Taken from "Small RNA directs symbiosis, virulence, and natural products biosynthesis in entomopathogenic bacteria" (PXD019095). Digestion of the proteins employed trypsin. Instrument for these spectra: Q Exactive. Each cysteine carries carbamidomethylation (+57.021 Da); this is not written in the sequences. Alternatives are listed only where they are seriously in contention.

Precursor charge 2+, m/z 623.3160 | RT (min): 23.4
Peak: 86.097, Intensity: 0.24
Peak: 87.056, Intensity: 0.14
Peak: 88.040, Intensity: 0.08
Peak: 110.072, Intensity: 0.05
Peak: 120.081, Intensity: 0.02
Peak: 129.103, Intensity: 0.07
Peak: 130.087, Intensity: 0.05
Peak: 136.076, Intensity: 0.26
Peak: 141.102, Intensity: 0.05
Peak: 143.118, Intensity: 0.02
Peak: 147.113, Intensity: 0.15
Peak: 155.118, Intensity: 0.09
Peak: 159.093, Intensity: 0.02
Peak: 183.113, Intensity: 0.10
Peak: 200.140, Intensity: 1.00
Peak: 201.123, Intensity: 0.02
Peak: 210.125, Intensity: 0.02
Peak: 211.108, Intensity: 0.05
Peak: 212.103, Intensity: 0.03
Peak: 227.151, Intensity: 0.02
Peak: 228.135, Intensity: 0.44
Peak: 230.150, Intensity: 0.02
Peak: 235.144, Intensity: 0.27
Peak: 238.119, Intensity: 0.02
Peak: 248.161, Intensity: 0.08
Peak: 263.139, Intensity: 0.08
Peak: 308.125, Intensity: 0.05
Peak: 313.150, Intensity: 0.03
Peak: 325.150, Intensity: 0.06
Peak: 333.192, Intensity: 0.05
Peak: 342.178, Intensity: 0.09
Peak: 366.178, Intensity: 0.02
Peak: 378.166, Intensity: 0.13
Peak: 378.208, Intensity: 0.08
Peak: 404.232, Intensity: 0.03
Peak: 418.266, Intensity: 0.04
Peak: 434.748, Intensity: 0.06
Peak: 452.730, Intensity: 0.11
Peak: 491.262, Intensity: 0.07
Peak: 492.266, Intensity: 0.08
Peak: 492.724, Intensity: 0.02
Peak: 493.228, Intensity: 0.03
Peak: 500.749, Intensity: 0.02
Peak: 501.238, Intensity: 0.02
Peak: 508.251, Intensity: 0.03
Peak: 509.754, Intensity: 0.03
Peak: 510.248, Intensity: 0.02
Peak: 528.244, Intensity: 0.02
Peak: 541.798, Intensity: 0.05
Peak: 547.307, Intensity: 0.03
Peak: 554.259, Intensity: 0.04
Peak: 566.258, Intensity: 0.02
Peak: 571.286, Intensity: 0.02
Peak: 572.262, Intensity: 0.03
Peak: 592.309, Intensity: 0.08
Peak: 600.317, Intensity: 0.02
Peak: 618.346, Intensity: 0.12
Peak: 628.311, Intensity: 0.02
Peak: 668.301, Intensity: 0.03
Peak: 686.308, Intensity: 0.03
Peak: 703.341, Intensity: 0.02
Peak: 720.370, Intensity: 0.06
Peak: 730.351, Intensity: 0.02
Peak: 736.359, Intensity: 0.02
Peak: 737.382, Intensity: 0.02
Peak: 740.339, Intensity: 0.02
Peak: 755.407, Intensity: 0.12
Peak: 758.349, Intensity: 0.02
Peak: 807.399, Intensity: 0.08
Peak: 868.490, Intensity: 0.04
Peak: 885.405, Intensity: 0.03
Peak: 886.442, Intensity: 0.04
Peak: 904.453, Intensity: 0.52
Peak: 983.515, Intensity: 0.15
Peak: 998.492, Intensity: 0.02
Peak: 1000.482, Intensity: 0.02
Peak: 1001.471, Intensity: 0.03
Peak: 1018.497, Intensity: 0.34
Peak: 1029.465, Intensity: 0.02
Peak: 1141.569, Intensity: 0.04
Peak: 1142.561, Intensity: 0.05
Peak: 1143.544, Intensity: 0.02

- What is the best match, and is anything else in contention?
  NINPSQTSAWK 0.99

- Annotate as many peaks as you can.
  imm L/I (86.10), a(1) (87.06), y(1)-H2O (129.10), y(1)-NH3 (130.09), y(1) (147.11), imm W (159.09), a(2) (200.14), b(2)-H2O (210.13), b(2)-NH3 (211.11), internal NP (212.10), b(2) (228.14), internal PSQ (313.15), b(3)-NH3 (325.15), y(2) (333.19), b(3) (342.18), y(3) (404.23), y(8)++ (452.73), y(4) (491.26), y(9)-H2O++ (500.75), y(9)-NH3++ (501.24), b(5)-H2O (508.25), y(9)++ (509.75), y(9)++ M+1 (510.25), internal PSQTSA (572.26), y(5) (592.31), y(6)-NH3 (703.34), y(6) (720.37), y(7) (807.40), y(8)-H2O (886.44), y(8) (904.45), y(9)-H2O (1000.48), y(9)-NH3 (1001.47), y(9) (1018.50)
Likely interfering peptide: YVDIHAEGITK (2+), giving y(2) (248.16), b(2) (263.14), b(3) (378.17), y(4) (418.27), y(5) (547.31), y(6) (618.35), b(5) (628.31), y(7) (755.41), y(8) (868.49), b(8) (885.41), y(9) (983.52), b(9) (998.49)